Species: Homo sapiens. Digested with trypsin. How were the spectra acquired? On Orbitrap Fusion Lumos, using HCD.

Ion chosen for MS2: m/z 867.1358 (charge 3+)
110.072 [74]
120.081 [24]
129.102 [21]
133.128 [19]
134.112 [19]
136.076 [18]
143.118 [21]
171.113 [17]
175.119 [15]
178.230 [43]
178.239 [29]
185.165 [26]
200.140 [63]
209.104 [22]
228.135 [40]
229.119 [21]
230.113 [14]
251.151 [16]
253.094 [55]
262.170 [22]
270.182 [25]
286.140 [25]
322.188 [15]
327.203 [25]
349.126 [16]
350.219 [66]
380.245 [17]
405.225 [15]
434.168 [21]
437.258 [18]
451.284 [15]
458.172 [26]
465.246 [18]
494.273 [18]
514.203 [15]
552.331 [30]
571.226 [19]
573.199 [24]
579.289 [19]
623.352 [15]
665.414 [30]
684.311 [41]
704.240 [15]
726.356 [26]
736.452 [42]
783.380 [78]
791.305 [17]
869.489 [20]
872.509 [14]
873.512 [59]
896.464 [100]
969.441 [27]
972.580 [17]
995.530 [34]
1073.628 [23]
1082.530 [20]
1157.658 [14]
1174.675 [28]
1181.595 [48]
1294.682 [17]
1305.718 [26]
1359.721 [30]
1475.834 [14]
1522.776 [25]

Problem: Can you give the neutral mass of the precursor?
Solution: 2598.386 Da [(m/z − 1.00728) × 3].

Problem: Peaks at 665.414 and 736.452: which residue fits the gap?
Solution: Measured gap 71.038 versus residue mass 71.037: a match to alanine (A).

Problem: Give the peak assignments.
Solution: 110.072 (imm. H); 120.081 (imm. F); 133.128 (y1-H2O); 134.112 (y1-NH3); 143.118 (int. GI-CO); 171.113 (int. GI); 185.165 (a2); 209.104 (int. HA); 229.119 (int. VE); 230.113 (int. TQ); 251.151 (int. IH); 253.094 (int. HD); 262.170 (y2-NH3); 270.182 (int. GIV); 286.140 (int. VEG); 322.188 (int. HAI); 350.219 (b3); 380.245 (y3); 434.168 (int. DNFG); 437.258 (y8++); 451.284 (y4); 465.246 (b4); 514.203 (int. HDNF); 552.331 (y5); 579.289 (b5); 665.414 (y6); 726.356 (b6); 736.452 (y7); 783.380 (b7); 873.512 (y8); 896.464 (b8); 972.580 (y9); 995.530 (b9); 1073.628 (y10); 1157.658 (y11-NH3); 1174.675 (y11); 1181.595 (b11); 1294.682 (b12); 1305.718 (y12); 1475.834 (y14)

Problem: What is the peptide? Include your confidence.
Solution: VIHDNFGIVEGLMTTVHAITATQK[Label:2H(4)] [99%]